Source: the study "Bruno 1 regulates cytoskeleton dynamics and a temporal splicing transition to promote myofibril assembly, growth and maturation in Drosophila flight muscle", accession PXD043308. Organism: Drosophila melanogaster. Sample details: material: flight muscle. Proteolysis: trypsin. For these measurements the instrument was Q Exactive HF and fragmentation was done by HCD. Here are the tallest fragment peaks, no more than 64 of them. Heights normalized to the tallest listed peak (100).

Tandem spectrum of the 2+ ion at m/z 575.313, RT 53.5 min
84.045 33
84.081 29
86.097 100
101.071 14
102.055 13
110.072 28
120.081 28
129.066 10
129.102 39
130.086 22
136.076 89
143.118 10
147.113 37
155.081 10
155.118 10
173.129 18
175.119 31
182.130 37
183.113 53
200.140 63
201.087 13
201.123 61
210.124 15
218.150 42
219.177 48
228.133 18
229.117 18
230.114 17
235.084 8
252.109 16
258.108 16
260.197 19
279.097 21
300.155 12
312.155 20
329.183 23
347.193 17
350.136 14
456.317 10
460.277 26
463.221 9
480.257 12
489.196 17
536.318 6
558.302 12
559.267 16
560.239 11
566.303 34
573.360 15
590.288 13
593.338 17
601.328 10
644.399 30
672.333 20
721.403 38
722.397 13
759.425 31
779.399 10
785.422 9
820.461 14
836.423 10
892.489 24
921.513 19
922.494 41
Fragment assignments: 147.113 (y1 +K) | 218.150 (y2 +A) | 347.193 (y3 +E) | 460.277 (y4 +L) | 573.360 (y5 +L) | 644.399 (y6 +A) | 759.425 (y7 +D) | 922.494 (y8 +Y) | 228.133 (b2 +QV) | 129.102 (y1-H2O) | 130.086 (y1-NH3) | 201.123 (y2-NH3) | 329.183 (y3-H2O) | 210.124 (b2-H2O) | 489.196 (b4-NH3) | 560.239 (b5-NH3) | 672.333 (b6-H2O) | 785.422 (b7-H2O) | 101.071 (a1) | 200.140 (a2) | 566.303 (p-H2O^2+) | 201.087 (int. EA) | 279.097 (int. YD) | 300.155 (int. DAL) | 350.136 (int. YDA) | 463.221 (int. YDAL) | 84.045 (imm(E-H2O)) | 84.081 (imm(K-NH3)) | 86.097 (imm(L/I)) | 102.055 (imm(E)) | 136.076 (imm(Y))
Top candidate: QVYDALLEAK (confident)
Modifications: none; Formula: C52H84N12O17; Monoisotopic mass: 1148.6077 Da; Matched intensity: 60%; Backbone bonds with an ion: 8 of 9; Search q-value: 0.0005; Protein: Microtubule-associated protein futsch (futsch, Q9W596); Protein positions: 5422-5431; Organism: Drosophila melanogaster; Observed mass: 1148.611 Da